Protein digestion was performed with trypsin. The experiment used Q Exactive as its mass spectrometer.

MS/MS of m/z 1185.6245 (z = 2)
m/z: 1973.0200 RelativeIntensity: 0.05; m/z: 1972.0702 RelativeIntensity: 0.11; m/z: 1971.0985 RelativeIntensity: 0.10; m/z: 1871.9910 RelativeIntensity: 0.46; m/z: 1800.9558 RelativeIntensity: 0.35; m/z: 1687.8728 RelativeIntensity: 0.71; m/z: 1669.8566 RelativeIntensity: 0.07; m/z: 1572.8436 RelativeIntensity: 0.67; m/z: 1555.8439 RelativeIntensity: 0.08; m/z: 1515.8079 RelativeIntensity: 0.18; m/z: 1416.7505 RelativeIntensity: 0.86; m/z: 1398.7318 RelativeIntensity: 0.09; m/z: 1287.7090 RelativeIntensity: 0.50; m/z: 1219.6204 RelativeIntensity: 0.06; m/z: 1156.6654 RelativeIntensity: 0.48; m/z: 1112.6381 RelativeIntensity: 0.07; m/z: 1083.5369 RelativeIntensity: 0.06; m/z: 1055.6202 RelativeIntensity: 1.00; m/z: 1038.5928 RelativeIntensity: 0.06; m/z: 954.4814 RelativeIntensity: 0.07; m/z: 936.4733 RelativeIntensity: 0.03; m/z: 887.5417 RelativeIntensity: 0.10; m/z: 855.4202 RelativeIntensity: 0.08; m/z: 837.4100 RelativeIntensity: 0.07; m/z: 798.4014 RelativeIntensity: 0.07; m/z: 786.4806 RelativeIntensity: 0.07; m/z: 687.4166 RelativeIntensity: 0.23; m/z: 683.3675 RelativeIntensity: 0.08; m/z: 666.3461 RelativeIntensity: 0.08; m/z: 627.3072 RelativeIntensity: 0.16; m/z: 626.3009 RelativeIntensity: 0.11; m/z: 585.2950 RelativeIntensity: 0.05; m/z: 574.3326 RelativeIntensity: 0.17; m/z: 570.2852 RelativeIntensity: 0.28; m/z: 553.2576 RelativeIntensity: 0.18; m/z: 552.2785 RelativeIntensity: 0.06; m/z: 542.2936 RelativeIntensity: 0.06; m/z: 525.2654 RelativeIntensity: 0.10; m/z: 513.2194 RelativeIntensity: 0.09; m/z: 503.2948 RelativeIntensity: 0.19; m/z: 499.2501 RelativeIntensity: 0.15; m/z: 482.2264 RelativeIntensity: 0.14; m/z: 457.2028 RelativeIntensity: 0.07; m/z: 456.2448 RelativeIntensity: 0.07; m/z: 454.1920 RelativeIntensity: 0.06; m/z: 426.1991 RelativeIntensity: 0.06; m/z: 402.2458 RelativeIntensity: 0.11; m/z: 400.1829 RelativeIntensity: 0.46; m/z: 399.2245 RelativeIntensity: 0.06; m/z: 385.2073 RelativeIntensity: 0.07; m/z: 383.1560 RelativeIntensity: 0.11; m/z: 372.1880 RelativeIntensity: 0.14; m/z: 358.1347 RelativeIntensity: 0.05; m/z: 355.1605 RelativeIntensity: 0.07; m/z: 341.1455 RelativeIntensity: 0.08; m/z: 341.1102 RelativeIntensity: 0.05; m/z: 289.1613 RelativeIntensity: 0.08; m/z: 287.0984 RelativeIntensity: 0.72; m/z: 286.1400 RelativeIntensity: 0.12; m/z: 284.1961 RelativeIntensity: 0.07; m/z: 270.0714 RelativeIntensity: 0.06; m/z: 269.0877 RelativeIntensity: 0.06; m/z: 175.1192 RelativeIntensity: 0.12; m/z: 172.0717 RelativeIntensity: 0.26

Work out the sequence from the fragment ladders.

With a charge of 2+, the precursor at m/z 1185.6245 amounts to 2369.234 Da as a neutral molecule.

For the y series, read from the C-terminus and start from water plus a proton (19.018):
y1 175.1192: +156.1014 = R
y2 289.1613: +114.0421 = N
y3 402.2458: +113.0845 = L/I
y4 503.2948: +101.0490 = T
y5 574.3326: +71.0378 = A
y6 687.4166: +113.0840 = L/I
y7 786.4806: +99.0640 = V
y8 887.5417: +101.0611 = T
y10 1055.6202: +168.0785 = a gap that could be A + P
y11 1156.6654: +101.0452 = T
y12 1287.7090: +131.0436 = M
y13 1416.7505: +129.0415 = E
y14 1515.8079: +99.0574 = V
y15 1572.8436: +57.0357 = G
y16 1687.8728: +115.0292 = D
y17 1800.9558: +113.0830 = L/I
y18 1871.9910: +71.0352 = A
From the final y ion to the whole peptide (MH+): 498.25 = a stretch that the mass alone does not identify

b series, reading in from the N-terminus, initial value a proton (1.007):
b2 172.0717: +171.0644 = a gap that could be G + N
b3 287.0984: +115.0267 = D
b4 400.1829: +113.0845 = L/I
b5 499.2501: +99.0672 = V
b6 570.2852: +71.0351 = A
b7 683.3675: +113.0823 = L/I
b8 798.4014: +115.0339 = D
b9 855.4202: +57.0188 = G
b10 954.4814: +99.0612 = V
b11 1083.5369: +129.0555 = E

Sequence with mass gaps: (171.0644 Da)DLVALDGVEMT(168.0785 Da)TVLATLNR. Leu and Ile weigh the same, so both are written L.

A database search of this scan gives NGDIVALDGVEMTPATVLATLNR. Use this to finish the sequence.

171.0644: NG, 171.064 by calculation
168.0785: PA, 168.090 by calculation
Calculated mass 2369.226 Da; observed 2369.234 Da.

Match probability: 0.99
Fragment assignments:
172.0717 → b2
175.1192 → y1
269.0877 → b3-H2O
270.0714 → b3-NH3
284.1961 → int IVA
286.1400 → int GDI
287.0984 → b3
289.1613 → y2
372.1880 → a4
383.1560 → b4-NH3
385.2073 → int GDIV
399.2245 → int DIVA
400.1829 → b4
402.2458 → y3
482.2264 → b5-NH3
499.2501 → b5
503.2948 → y4
542.2936 → a6
552.2785 → b6-H2O
553.2576 → b6-NH3
570.2852 → b6
574.3326 → y5
666.3461 → b7-NH3
683.3675 → b7
687.4166 → y6
786.4806 → y7
798.4014 → b8
837.4100 → b9-H2O
855.4202 → b9
887.5417 → y8
936.4733 → b10-H2O
954.4814 → b10
1038.5928 → y10-NH3
1055.6202 → y10
1083.5369 → b11
1156.6654 → y11
1287.7090 → y12
1398.7318 → y13-H2O
1416.7505 → y13
1515.8079 → y14
1572.8436 → y15
1669.8566 → y16-H2O
1687.8728 → y16
1800.9558 → y17
1871.9910 → y18